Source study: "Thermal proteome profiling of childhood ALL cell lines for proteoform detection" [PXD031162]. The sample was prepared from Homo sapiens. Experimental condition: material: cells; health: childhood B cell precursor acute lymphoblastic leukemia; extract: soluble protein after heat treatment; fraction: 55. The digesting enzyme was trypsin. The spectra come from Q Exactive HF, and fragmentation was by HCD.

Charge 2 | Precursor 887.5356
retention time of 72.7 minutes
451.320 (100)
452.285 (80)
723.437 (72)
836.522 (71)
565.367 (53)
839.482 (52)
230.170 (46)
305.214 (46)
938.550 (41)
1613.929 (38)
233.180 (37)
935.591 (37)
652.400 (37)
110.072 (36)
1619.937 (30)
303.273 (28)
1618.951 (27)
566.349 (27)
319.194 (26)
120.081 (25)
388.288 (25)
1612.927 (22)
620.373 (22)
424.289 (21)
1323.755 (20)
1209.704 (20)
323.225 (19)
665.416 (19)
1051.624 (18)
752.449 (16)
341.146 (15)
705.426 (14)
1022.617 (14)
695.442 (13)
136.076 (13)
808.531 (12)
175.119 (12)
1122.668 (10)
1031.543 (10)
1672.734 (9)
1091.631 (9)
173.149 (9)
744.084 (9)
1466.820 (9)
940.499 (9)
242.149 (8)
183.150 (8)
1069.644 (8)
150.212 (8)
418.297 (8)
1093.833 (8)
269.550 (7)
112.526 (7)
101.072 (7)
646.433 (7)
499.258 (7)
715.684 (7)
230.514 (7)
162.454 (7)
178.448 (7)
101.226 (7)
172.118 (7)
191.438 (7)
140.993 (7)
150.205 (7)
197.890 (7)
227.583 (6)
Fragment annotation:
y1 +K[+304.2071]: 451.320
y2 +D: 566.349
y3 +V: 665.416
y4 +S: 752.449
y5 +S: 839.482
y6 +V: 938.550
y7 +I: 1051.624
y8 +A: 1122.668
y9 +S: 1209.704
b1 +[+304.2071]-F: 452.285
b2 +L: 565.367
b3 +S: 652.400
b4 +A: 723.437
b5 +I: 836.522
b6 +V: 935.591
b7 +S: 1022.617
b10 +SVD: 1323.755
b4-H2O: 705.426
a1: 424.289
a4: 695.442
a5: 808.531
F immonium: 120.081
tag ion: 305.214
Putative IDs:
* [+304.2071]-FLSAIVSSVDK[+304.2071], near certain, 99%
PTMs: a TMTpro tag on the N-terminus and a TMTpro tag on K11
Molecular formula: C69[13C]14H138N14[15N]4O23
Mass error: +1.9 ppm
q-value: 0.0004
Protein's organism: Homo sapiens
Stretches of unproven order: none